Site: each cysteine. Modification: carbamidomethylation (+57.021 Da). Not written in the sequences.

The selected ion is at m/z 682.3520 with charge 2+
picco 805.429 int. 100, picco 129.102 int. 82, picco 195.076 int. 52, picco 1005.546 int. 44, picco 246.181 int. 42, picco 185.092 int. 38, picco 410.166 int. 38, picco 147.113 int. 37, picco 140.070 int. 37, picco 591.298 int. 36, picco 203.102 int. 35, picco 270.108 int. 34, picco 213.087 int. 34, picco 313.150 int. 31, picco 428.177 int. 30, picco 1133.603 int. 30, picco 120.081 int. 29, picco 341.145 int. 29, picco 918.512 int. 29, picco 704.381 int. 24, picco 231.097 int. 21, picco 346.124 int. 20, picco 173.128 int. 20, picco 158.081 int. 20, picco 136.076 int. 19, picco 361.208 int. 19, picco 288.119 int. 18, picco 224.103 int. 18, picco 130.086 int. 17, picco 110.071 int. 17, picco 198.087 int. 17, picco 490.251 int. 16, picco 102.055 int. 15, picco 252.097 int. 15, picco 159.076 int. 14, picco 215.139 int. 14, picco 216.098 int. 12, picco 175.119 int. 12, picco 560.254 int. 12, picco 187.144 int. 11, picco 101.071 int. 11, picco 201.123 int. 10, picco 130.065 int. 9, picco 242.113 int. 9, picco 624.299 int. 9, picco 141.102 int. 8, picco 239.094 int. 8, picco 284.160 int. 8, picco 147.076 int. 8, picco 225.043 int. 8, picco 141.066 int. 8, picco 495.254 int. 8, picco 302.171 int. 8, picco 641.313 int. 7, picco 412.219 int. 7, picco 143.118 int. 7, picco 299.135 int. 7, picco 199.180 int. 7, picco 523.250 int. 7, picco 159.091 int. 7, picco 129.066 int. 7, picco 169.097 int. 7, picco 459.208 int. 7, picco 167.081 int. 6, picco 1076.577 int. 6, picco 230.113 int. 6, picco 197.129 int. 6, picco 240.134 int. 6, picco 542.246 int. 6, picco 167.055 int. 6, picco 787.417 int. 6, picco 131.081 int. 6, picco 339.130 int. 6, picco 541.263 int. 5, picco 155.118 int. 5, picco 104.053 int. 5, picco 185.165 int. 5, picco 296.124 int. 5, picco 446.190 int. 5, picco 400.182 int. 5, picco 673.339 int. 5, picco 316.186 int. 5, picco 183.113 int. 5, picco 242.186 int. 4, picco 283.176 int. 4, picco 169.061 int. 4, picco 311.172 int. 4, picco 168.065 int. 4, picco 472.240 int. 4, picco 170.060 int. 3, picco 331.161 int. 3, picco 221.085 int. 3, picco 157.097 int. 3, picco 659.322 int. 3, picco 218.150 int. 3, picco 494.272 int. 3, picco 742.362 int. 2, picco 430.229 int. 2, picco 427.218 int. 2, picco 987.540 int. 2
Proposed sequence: ETGASITLTEDVK (very strong)
Modified residues: none; Molecular formula: C57H98N14O24; Calculated mass: 1362.6878 Da; Share of listed intensity explained: 62%; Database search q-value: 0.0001; Organism: Roseburia intestinalis; Measured neutral mass: 1362.689 Da
Assigned peaks: internal-GA-CO 101.071; a1 102.055; internal-GA 129.066; y1-H2O 129.102; y1-NH3 130.086; internal-TG-CO 131.081; internal-TG-H2O 141.066; y1 147.113; internal-TG 159.076; internal-SI-CO 173.128; internal-SI-H2O 183.113; internal-IT-CO 187.144; internal-IT-H2O 197.129; internal-GAS-H2O 198.087; internal-SI 201.123; a2 203.102; b2-H2O 213.087; internal-IT 215.139; internal-GAS 216.098; internal-TGA 230.113; b2 231.097; y2 246.181; b3-H2O 270.108; internal-SIT-H2O 284.160; b3 288.119; internal-SIT 302.171; internal-TLT 316.186; b4-H2O 341.145; internal-TED 346.124; y3 361.208; b5-H2O 428.177; b5 446.190; internal-LTED 459.208; y4-H2O 472.240; y4 490.251; y9-H2O++ 494.272; b6-H2O 541.263; y5 591.298; prec-H2O++ 673.339; y6 704.381; y7-H2O 787.417; y7 805.429; y8 918.512; y9-H2O 987.540; y9 1005.546; y10 1076.577; y11 1133.603

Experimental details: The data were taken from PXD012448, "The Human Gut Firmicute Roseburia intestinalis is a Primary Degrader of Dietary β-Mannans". Material from Roseburia intestinalis L1-82 was analysed. Sample conditions: strain: L1-82; genome: PRJNA30005; medium: YCFA with 0.5% glucose; time: mid-exponential phase. Enzyme used for proteolysis: trypsin. Note that the data were acquired on Q Exactive with HCD fragmentation.